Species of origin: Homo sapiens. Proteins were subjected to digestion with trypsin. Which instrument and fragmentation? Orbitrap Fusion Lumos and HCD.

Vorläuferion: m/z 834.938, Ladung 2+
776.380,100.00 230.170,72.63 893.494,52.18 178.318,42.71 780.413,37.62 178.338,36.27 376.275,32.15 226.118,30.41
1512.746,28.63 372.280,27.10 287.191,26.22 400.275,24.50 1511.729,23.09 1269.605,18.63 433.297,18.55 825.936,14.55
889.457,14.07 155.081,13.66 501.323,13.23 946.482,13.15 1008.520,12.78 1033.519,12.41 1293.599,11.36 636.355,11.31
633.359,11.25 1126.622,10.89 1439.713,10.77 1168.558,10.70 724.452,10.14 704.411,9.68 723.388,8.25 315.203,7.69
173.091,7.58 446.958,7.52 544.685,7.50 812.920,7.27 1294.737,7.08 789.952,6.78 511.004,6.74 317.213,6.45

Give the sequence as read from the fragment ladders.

A neutral mass of 1667.861 Da follows from the precursor at m/z 834.938 with charge 2+.

y ladder (C-terminus first), start = water + proton (19.018):
y1 376.275: +357.257 = K(+229.16)
y3 636.355: +260.080 = possibly E + M (order not shown)
y4 723.388: +87.033 = S
y5 780.413: +57.025 = G
y6 893.494: +113.081 = L/I
y7 1008.520: +115.026 = D
y8 1168.558: +160.038 = C(+57.02)
y9 1269.605: +101.047 = T
Last y ion to whole peptide (MH+): 399.26 = possibly A + V, or G + L/I, after taking off the terminal +229.16 (order not shown)

The b ions, taken from the N-terminus, build up from a proton (1.007):
b1 287.191: +286.184 = G with the terminal +229.16
b2 400.275: +113.084 = L/I
b3 501.323: +101.048 = T
b5 776.380: +275.057 = possibly C(+57.02) + D (order not shown)
b6 889.457: +113.077 = L/I
b7 946.482: +57.025 = G
b8 1033.519: +87.037 = S
b10 1293.599: +260.080 = possibly E + M (order not shown)
MH+ - H2O - last b ion: 357.26 = K(+229.16)

Sequence with mass gaps: [TMT6plex]-GLTC[Carbamidomethyl]DLGS[260.080 Da]K[TMT6plex]. Mass does not tell L from I, so L stands for either.

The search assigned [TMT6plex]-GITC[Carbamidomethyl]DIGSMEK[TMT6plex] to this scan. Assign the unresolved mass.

ME weighs 260.083, for the gap of 260.080.
Peptide mass: 1667.863 Da (calculated).

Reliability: 0.99
Assigned peaks:
230.170: whole tag
287.191: b1
372.280: a2
376.275: y1
400.275: b2
501.323: b3
636.355: y3
723.388: y4
776.380: b5
780.413: y5
825.936: parent-H2O++
889.457: b6
893.494: y6
946.482: b7
1008.520: y7
1033.519: b8
1168.558: y8
1269.605: y9
1293.599: b10